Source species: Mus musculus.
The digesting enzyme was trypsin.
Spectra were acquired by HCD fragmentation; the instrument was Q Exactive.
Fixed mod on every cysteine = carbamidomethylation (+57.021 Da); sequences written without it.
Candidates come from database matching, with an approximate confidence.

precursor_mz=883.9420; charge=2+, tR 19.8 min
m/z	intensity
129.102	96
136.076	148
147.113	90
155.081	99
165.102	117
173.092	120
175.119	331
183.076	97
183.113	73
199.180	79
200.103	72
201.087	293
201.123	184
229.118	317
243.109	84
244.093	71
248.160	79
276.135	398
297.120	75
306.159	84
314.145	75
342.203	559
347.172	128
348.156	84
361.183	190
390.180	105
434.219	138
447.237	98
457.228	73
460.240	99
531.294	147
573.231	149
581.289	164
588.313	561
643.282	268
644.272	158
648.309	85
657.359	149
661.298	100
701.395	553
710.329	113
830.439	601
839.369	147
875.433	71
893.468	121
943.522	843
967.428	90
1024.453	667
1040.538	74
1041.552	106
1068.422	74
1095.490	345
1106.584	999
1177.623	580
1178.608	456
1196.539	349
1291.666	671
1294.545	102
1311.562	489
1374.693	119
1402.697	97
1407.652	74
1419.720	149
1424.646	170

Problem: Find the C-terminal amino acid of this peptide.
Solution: The residue is arginine (R).

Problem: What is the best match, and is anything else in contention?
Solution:
1. EAFQNAYLELGGLGER [high, 99%]

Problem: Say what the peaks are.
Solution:
136.076,Y immonium
173.092,a2
175.119,y1
183.076,b2-H2O
201.087,b2
243.109,internal QN
276.135,internal FQ
314.145,internal QNA
347.172,internal AFQ
348.156,b3
361.183,y3
390.180,internal FQN
531.294,y5
573.231,b5-NH3
588.313,y6
643.282,b6-H2O
644.272,b6-NH3
661.298,b6
701.395,y7
830.439,y8
875.433,p-NH3^2+
943.522,y9
1106.584,y10
1177.623,y11
1291.666,y12
1402.697,y13-NH3
1419.720,y13

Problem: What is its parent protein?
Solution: Sodium/potassium-transporting ATPase subunit alpha-3 (Atp1a3, Q6PIC6), residues 526 to 541.